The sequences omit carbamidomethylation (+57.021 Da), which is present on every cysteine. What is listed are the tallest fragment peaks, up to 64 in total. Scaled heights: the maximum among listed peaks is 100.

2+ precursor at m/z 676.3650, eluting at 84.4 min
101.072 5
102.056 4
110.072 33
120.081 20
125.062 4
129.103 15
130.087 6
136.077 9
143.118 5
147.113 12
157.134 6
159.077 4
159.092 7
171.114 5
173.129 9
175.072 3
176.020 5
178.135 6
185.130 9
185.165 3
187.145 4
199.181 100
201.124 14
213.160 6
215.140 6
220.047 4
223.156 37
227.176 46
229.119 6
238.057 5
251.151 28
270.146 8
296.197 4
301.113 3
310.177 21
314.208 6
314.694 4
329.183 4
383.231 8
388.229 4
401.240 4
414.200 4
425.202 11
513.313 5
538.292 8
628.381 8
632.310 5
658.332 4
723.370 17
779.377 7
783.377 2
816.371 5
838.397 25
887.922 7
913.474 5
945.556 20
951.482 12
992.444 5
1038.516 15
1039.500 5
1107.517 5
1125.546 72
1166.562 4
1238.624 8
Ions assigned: y1 at 147.113; y2 at 310.177; y3 at 425.202; y4 at 538.292; y6 at 723.370; y7 at 838.397; y8 at 951.482; y9 at 1038.516; y10 at 1125.546; y11 at 1238.624; b2 at 227.176; b3 at 314.208; b4 at 401.240; y1-H2O at 129.103; y1-NH3 at 130.087; b3-H2O at 296.197; b4-H2O at 383.231; a2 at 199.181; int. LS-CO at 173.129; int. SS at 175.072; int. LS at 201.124; int. LD at 229.119; int. DGQ at 301.113; int. LDGQ at 414.200; immonium Q at 101.072; immonium Y at 136.077
Candidate sequences:
1. ILSSLDGQIDYK [0.99]
Modified residues: none; Calculated mass: 1350.7031 Da; Intensity explained: 59%; Bond coverage: 10 of 11

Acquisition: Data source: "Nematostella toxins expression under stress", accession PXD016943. Sample organism: Nematostella vectensis. Sample details: material: whole polyps (3 females pooled); strain: North Carolina population; treatment: control (20 °C, normal conditions). Proteolysis: trypsin. Fragmentation was carried out by HCD, with Q Exactive as the instrument.